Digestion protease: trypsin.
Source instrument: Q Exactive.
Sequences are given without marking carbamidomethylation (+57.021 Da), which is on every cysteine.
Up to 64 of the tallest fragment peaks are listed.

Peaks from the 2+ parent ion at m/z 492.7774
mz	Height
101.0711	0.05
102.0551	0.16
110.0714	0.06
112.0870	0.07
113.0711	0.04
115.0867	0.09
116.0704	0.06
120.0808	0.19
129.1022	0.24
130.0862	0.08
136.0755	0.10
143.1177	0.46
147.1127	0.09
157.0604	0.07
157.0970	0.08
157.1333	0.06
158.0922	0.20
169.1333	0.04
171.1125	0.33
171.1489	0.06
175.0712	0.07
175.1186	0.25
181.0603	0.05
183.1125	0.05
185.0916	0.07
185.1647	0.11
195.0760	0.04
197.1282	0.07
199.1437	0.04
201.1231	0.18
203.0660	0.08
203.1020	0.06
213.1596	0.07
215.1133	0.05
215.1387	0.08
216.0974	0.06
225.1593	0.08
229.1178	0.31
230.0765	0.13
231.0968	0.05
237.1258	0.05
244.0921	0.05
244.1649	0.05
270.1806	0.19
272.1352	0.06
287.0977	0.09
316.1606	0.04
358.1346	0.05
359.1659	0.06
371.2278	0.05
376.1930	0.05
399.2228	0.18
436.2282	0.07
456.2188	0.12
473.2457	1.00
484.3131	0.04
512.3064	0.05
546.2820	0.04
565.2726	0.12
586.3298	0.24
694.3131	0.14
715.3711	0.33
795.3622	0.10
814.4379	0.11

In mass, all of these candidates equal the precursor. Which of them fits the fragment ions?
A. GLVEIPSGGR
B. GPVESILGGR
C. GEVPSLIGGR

A - GLVEIPSGGR. Number of matched b and y ions: 11 for A, 1 for B and 1 for C.

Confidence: 99%
Fragment annotation: imm(E) (102.0551) | imm(R-NH3) (112.0870) | a2 (143.1177) | internal-PS-CO (157.0970) | y1-NH3 (158.0922) | b2 (171.1125) | y1 (175.1186) | internal-PS (185.0916) | internal-LV-CO (185.1647) | internal-VE-CO (201.1231) | internal-LV (213.1596) | y2-NH3 (215.1133) | internal-VE (229.1178) | y5²⁺ (237.1258) | b3 (270.1806) | y3-NH3 (272.1352) | y4-NH3 (359.1659) | a4 (371.2278) | y4 (376.1930) | b4 (399.2228) | y5-NH3 (456.2188) | y5 (473.2457) | a5 (484.3131) | b5 (512.3064) | y6 (586.3298) | y7 (715.3711) | y8 (814.4379)